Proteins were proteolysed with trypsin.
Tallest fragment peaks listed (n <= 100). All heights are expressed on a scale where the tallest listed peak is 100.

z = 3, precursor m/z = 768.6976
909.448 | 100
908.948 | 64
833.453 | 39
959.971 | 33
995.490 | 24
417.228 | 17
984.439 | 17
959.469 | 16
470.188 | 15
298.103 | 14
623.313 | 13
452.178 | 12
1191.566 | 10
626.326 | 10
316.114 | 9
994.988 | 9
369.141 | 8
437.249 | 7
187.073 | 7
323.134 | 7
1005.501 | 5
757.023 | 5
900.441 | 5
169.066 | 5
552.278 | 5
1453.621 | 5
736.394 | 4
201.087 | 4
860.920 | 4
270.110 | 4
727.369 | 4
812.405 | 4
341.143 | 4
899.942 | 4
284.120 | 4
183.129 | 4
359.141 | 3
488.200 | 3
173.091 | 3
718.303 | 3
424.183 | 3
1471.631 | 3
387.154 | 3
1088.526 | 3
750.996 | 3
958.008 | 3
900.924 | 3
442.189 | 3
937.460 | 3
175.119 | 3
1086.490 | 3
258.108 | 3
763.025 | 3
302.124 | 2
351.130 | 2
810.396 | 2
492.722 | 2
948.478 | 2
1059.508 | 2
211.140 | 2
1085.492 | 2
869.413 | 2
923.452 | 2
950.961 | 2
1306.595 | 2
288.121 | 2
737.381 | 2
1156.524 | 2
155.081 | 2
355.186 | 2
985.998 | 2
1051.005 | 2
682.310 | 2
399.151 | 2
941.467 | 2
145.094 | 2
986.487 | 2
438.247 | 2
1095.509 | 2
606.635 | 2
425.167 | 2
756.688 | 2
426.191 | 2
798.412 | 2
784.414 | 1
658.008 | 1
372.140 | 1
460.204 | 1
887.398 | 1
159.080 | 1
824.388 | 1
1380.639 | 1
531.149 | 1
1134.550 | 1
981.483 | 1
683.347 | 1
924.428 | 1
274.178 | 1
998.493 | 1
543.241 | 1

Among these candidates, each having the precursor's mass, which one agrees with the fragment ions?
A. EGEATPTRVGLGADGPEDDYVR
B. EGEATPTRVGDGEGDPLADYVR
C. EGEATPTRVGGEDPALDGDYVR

Option B: EGEATPTRVGDGEGDPLADYVR. The counts of b and y ions that match are 15 for A, 24 for B and 16 for C.

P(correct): 99%
Matched peaks:
175.119: y1
437.249: y3
552.278: y4
623.313: y5
736.394: y6
833.453: y7
417.228: y7 2+
948.478: y8
1005.501: y9
1134.550: y10
1191.566: y11
1306.595: y12
682.310: y13 2+
908.948: y17 2+
959.469: y18 2+
994.988: y19 2+
1059.508: y20 2+
187.073: b2
316.114: b3
387.154: b4
488.200: b5
941.467: b9
998.493: b10
1471.631: b15
899.942: y17-H2O 2+
900.441: y17-NH3 2+
950.961: y18-NH3 2+
1051.005: y20-NH3 2+
298.103: b3-H2O
369.141: b4-H2O
470.188: b5-H2O
824.388: b8-H2O
923.452: b9-H2O
1095.509: b11-H2O
1453.621: b15-H2O
288.121: a3
460.204: a5
763.025: parent-NH3 3+
155.081: internal-AT-H2O
173.091: internal-AT
201.087: internal-EA
258.108: internal-GEA
270.110: internal-GDP
399.151: internal-EGDP
626.326: internal-PTRVGD
909.448: y17 2+ isotope
959.971: y18 2+ isotope